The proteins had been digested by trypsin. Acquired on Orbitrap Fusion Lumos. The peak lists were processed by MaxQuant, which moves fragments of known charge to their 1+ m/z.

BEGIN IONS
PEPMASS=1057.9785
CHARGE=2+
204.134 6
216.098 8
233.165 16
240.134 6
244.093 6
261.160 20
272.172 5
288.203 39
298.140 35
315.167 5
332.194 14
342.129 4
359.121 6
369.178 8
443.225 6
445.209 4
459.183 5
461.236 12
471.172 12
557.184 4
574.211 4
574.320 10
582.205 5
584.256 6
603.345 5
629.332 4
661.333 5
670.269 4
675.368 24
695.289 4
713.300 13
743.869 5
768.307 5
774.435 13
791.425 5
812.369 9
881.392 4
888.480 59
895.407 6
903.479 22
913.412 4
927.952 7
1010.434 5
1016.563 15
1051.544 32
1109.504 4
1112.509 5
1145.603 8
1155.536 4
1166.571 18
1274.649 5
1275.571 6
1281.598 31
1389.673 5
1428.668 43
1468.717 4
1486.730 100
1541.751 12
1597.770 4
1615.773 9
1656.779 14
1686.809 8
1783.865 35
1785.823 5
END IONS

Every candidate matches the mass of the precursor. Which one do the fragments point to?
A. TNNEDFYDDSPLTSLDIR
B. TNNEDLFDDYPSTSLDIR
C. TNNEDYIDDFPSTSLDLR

Best fit: B

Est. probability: 0.99
Fragment matches: b2 = 216.098 | y2 = 288.203 | internal NED = 359.121 | b4 = 459.183 | b5-NH3 = 557.184 | b5 = 574.211 | y5 = 603.345 | b6-NH3 = 670.269 | y7 = 791.425 | y8 = 888.480 | y9 = 1051.544 | y10 = 1166.571 | y11 = 1281.598 | y12 = 1428.668 | y13 = 1541.751 | y14 = 1656.779 | y15 = 1785.823